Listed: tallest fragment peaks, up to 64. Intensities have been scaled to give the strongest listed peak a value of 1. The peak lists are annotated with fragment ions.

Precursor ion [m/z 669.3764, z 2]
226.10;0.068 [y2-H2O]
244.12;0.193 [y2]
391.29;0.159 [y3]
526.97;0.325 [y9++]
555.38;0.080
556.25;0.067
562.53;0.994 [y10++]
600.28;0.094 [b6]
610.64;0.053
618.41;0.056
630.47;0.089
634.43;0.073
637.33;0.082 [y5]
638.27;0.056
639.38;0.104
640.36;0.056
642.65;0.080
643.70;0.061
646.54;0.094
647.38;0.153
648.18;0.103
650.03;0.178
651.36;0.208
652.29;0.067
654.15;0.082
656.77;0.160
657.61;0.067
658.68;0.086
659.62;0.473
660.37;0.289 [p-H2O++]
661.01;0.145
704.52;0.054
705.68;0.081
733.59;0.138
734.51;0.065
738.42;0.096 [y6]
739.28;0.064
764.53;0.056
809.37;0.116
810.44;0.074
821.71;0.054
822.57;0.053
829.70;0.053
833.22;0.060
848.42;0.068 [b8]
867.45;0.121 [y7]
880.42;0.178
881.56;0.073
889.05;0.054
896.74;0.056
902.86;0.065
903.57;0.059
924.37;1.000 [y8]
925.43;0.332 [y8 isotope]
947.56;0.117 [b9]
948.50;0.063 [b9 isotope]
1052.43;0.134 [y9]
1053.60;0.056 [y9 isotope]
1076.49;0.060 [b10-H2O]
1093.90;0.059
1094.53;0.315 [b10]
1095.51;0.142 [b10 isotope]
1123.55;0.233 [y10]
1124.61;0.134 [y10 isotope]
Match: TIAKGETFVFPK
Confidence in the match: firm
Not ruled out: n/a
Modified residues: none
Formula: C64H100N14O17
Calculated monoisotopic mass: 1336.7391 Da
Precursor error: -0.6 ppm
Explained intensity: 56%
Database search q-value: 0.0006
Neutral mass: 1336.738 Da
Order not fixed by the main ion series: T1-I2, P11-K12

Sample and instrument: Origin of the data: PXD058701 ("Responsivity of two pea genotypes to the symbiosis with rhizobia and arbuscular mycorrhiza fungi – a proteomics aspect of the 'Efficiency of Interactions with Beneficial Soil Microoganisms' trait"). In terms of species, the sample is from Lathyrus oleraceus. The sample: strain: k-3358 (low responsive); material: root; treatment: Rhizobium leguminosarum bv. viciae RCAM 1026 + arbuscular mycorrhizal fungi; time: 4 weeks growth; medium: non-sterile soil. The protease here was trypsin. The instrument was LTQ Orbitrap, and the fragmentation method was CID. Fragment m/z values are accurate only to about 0.5.